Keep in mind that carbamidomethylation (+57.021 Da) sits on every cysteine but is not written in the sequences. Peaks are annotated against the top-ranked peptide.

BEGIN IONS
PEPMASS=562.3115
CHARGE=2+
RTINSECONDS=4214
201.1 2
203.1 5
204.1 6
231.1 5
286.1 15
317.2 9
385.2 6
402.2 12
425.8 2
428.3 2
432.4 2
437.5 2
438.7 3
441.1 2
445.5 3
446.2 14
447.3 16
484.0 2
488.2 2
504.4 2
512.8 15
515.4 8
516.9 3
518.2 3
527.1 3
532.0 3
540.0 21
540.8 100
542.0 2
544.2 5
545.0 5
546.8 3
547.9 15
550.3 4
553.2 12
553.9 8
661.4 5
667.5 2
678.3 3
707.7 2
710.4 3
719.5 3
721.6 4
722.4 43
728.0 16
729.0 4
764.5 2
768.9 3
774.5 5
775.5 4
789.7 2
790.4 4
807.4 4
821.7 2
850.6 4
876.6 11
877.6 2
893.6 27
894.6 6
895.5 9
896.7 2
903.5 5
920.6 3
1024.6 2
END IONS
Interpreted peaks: 204.1 y2 | 317.2 y3 | 446.2 y4 | 722.4 y6 | 893.6 y7 | 447.3 y7^2 | 512.8 y8^2 | 231.1 b2 | 402.2 b3 | 678.3 b5 | 807.4 b6 | 920.6 b7 | 428.3 y4-H2O | 385.2 b3-NH3 | 661.4 b5-NH3 | 790.4 b6-NH3 | 903.5 b7-NH3 | 203.1 a2 | 553.2 prec-H2O^2 | 894.6 y7 M+1
Leading candidate: VMK[Carbamyl]YIEIGK (prob. 0.90)
Modified residues: carbamylation on K3
Formula: C51H86N12O14S
Calculated monoisotopic mass: 1122.6107 Da
Precursor error: -2.0 ppm
Explained intensity: 40%
Cleavages seen: 6 of 8
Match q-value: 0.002
From protein: 1-pyrroline-5-carboxylate dehydrogenase (rocA, P39634)
Organism: Bacillus subtilis
Observed mass: 1122.608 Da
Order not shown by the fragments: Y4-I5, G8-K9

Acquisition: The sample was taken from Bacillus subtilis subsp. subtilis str. 168. Recorded for this sample: strain: 168 trp+; material: cells; extract: Lys-C digest; method: LTQ Orbitrap Elite, CID. Note that fragmentation was by CID. Fragment masses are of low resolution, good to about 0.5 m/z.